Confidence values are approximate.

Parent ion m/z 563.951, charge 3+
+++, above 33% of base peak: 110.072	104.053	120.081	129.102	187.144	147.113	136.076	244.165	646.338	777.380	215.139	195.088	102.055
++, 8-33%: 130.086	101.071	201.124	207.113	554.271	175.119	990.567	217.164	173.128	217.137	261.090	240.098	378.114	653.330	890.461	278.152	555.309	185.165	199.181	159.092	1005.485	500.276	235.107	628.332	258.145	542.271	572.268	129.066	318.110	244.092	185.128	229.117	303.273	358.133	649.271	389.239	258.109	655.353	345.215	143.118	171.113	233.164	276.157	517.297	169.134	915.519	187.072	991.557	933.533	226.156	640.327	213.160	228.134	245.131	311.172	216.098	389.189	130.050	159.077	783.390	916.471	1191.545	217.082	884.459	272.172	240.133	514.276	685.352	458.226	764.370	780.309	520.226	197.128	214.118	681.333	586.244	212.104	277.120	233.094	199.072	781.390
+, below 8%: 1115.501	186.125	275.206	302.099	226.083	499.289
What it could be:
1. LTNENLDLMEQLEK (confident)
PTMs: none
Molecular formula: C71H120N18O27S
Monoisotopic mass: 1688.8291 Da
Backbone bonds with an ion: 12 of 13
Protein: Unconventional myosin-Va (MYO5A, Q9Y4I1)
Location: 1408-1421
Precursor neutral mass: 1688.831 Da
Ions assigned:
* 101.07 = immonium Q
* 102.06 = immonium E
* 104.05 = immonium M
* 129.10 = y1-H2O
* 130.09 = y1-NH3
* 147.11 = y1
* 187.14 = a2
* 197.13 = b2-H2O
* 215.14 = b2
* 258.15 = y2-H2O
* 276.16 = y2
* 311.17 = b3-H2O
* 358.13 = int. NEN
* 389.19 = y6 2+
* 389.24 = y3
* 458.23 = b4
* 499.29 = y4-H2O
* 500.28 = y4-NH3
* 517.30 = y4
* 572.27 = b5
* 628.33 = y5-H2O
* 646.34 = y5
* 681.33 = y11 2+
* 685.35 = b6
* 777.38 = y6
* 890.46 = y7
* 1005.49 = y8
Likely also present: KMEMEMEQVFEMK [z=3] - y2 278.15, b4 520.23, b5 649.27, y5 653.33, b6 780.31, y6 781.39

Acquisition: The sample under study is from Homo sapiens. Recorded for this sample: material: brain tissue; clinical group: idiopathic Parkinson's disease. Protease for the digest: trypsin. The spectra come from Q Exactive HF, and fragmentation was by HCD.